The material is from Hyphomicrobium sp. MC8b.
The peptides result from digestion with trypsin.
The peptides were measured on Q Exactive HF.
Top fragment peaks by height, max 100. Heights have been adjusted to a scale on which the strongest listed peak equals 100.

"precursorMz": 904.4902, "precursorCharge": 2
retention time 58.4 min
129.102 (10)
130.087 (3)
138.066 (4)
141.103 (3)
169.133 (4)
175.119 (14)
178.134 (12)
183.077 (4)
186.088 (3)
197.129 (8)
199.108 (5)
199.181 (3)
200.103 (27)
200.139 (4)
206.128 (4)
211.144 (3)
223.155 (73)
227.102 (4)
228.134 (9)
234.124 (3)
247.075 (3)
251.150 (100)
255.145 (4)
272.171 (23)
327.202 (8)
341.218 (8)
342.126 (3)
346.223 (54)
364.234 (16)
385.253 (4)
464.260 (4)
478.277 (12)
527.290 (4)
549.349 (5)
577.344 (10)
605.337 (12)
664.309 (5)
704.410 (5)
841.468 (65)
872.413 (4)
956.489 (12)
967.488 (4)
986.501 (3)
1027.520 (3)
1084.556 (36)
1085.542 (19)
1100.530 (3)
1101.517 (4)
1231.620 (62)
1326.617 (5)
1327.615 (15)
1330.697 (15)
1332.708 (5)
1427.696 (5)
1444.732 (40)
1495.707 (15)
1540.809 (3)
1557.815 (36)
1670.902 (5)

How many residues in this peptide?
Residue count: 16.

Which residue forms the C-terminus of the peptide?
R, arginine.

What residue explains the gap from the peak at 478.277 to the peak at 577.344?
With a residue mass of 99.068, valine (V) matches the gap of 99.067.

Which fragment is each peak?
175.119 -> y1+, 200.139 -> int. IN-CO, 211.144 -> int. IP, 223.155 -> a2+, 228.134 -> int. IN, 251.150 -> b2+, 255.145 -> y2-NH3+, 272.171 -> y2+, 327.202 -> int. INV, 341.218 -> int. LIN, 346.223 -> b3-H2O+, 364.234 -> b3+, 385.253 -> y3+, 478.277 -> b4+, 549.349 -> a5+, 577.344 -> b5+, 605.337 -> y5+, 704.410 -> y6+, 841.468 -> y7+, 956.489 -> y8+, 967.488 -> b9+, 1027.520 -> y9+, 1084.556 -> y10+, 1231.620 -> y11+, 1330.697 -> y12+, 1427.696 -> y13-NH3+, 1444.732 -> y13+, 1557.815 -> y14+, 1670.902 -> y15+

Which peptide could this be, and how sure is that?
* HLINVFGADHVGYIPR (very likely)

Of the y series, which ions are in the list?
y1, y2, y3, y5, y6, y7, y8, y9, y10, y11, y12, y13, y14 and y15.

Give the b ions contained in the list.
b2, b3, b4, b5 and b9.

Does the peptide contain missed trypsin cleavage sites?
None.